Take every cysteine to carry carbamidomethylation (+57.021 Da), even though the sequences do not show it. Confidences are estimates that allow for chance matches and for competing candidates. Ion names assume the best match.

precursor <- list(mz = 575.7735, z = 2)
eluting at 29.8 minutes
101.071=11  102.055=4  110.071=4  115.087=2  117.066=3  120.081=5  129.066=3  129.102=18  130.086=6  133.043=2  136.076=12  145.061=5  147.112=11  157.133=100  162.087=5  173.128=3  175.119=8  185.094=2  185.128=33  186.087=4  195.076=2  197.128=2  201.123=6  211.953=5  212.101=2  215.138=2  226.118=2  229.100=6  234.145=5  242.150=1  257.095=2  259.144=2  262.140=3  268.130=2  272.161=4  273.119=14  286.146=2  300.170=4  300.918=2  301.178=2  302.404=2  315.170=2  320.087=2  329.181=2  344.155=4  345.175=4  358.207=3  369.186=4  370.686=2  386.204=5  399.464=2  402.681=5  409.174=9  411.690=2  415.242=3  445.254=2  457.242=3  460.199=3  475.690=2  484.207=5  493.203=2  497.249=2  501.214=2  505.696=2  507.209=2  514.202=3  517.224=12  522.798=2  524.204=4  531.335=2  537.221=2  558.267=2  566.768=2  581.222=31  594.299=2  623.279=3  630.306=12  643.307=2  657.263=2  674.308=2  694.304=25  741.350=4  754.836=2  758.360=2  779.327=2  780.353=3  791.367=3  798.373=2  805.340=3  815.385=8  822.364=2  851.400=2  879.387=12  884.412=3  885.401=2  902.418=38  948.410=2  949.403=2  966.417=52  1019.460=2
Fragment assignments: 147.112 = y1 | 262.140 = y2 | 409.174 = y3 | 524.204 = y4 | 581.222 = y5 | 694.304 = y6 | 822.364 = y7 | 411.690 = y7(2+) | 879.387 = y8 | 966.417 = y9 | 185.128 = b2 | 272.161 = b3 | 329.181 = b4 | 457.242 = b5 | 129.102 = y1-H2O | 130.086 = y1-NH3 | 345.175 = y3-CH4SO | 460.199 = y4-CH4SO | 517.224 = y5-CH4SO | 630.306 = y6-CH4SO | 758.360 = y7-CH4SO | 805.340 = y7-NH3 | 402.681 = y7-H2O(2+) | 815.385 = y8-CH4SO | 902.418 = y9-CH4SO | 948.410 = y9-H2O | 157.133 = a2 | 566.768 = prec-H2O(2+) | 117.066 = internal SG-CO | 145.061 = internal SG | 173.128 = internal IS-CO | 186.087 = internal GQ | 201.123 = internal IS | 242.150 = internal QL | 273.119 = internal SGQ | 320.087 = internal GDM[+15.9949] | 386.204 = internal ISGQ | 101.071 = Q immonium | 949.403 = y9-H2O isotope
Proposed sequence: AISGQLGDM[+15.9949]DK, probability 99%
Chemical formula: C46H79N13O19S; Monoisotopic mass: 1149.5336 Da; Error: -1.0 ppm; Explained intensity: 73%; Bonds covered: 9 of 10; Observed mass: 1149.532 Da; Order not fixed by the main ion series: A1-I2

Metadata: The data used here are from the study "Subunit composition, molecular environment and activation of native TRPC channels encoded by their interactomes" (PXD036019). The study's record names Mus musculus and Rattus norvegicus. The sample: material: brain plasma membrane-enriched fraction; genotype: TRPC1 knockout; treatment: affinity purification with anti-TRPC1 antibodies (1A+1B); extract: solubilised in ComplexioLyte CL-91. The peptides result from digestion with trypsin.